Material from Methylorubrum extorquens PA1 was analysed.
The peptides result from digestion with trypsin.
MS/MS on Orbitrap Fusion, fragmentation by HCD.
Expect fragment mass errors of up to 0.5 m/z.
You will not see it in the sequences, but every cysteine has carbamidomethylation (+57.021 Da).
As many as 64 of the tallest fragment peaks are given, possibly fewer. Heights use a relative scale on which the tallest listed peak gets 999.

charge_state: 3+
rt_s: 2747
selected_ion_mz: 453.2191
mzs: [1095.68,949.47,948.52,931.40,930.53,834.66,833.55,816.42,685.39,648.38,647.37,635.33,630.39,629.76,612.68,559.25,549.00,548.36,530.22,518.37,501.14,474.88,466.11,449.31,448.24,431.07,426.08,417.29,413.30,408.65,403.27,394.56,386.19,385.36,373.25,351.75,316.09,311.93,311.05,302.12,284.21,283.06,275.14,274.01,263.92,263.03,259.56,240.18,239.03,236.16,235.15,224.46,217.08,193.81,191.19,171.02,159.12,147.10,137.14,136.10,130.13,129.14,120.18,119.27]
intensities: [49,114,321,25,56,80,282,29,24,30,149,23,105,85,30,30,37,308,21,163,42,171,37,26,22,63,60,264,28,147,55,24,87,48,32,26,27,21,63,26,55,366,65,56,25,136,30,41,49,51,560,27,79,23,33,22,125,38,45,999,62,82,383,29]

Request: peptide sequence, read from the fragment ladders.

Charge 3+ and m/z 453.2191 put the neutral mass of the precursor at 1356.635 Da.

y series read C-terminus first; origin at water plus a proton (19.018):
y1 147.10: +128.08 = K/Q
y2 275.14: +128.04 = K/Q
y3 403.27: +128.13 = K/Q
y4 518.37: +115.10 = D
y5 647.37: +129.00 = E
y6 833.55: +186.18 = W
y7 948.52: +114.97 = D
y8 1095.68: +147.16 = F
Between the last y ion and the whole peptide (MH+): 261.96 = a gap that could be D + F, or D + M(+15.99), or M + M, or V + Y

What the steps support is {261.96}FDWED(K/Q)(K/Q)(K/Q); they leave the rest open.

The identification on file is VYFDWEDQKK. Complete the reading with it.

The gap of 261.96 is VY, calculated 262.132.
Calculated mass 1356.635 Da; observed 1356.635 Da.

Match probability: 0.99
Ion assignments:
| m/z | ion |
|---|---|
| 147.10 | y1 |
| 275.14 | y2 |
| 403.27 | y3 |
| 518.37 | y4 |
| 647.37 | y5 |
| 833.55 | y6 |
| 417.29 | y6(2+) |
| 948.52 | y7 |
| 474.88 | y7(2+) |
| 1095.68 | y8 |
| 548.36 | y8(2+) |
| 629.76 | y9(2+) |
| 263.03 | b2 |
| 129.14 | y1-H2O |
| 385.36 | y3-H2O |
| 386.19 | y3-NH3 |
| 235.15 | a2 |
| 408.65 | y6-H2O(2+) or y6-NH3(2+) |
| 120.18 | F immonium |
| 136.10 | Y immonium |
| 159.12 | W immonium |
| 648.38 | y5+i |
| 834.66 | y6+i |
| 949.47 | y7+i |